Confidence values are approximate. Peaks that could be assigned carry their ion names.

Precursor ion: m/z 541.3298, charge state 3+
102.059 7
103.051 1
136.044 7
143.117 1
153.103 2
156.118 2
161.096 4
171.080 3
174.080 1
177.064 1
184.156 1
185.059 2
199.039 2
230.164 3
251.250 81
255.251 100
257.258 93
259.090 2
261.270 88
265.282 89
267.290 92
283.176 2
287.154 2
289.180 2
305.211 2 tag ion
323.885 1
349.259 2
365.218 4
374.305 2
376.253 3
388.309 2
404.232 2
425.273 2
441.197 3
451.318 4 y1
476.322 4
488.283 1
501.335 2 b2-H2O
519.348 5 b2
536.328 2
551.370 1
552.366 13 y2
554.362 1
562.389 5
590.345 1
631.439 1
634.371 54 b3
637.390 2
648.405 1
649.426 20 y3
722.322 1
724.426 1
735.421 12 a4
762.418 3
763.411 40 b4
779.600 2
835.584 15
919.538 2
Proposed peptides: {"[TMTpro]-LTDEPLPTK[TMTpro]": "98%"}
Mods: a TMTpro tag on the N-terminus and a TMTpro tag on K9; Calculated monoisotopic mass: 1620.9584 Da; Precursor error: +5.7 ppm; Observed mass: 1620.968 Da

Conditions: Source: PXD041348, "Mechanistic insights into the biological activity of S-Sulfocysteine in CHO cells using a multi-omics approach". This sample is of Cricetulus griseus origin. Conditions of this sample: run type: fraction series; strain: CHO-K1 GS; material: cells; extract: tryptic peptides, high pH reversed-phase fraction; fraction: fraction 2. The protease here was trypsin. Acquisition instrument: timsTOF Pro.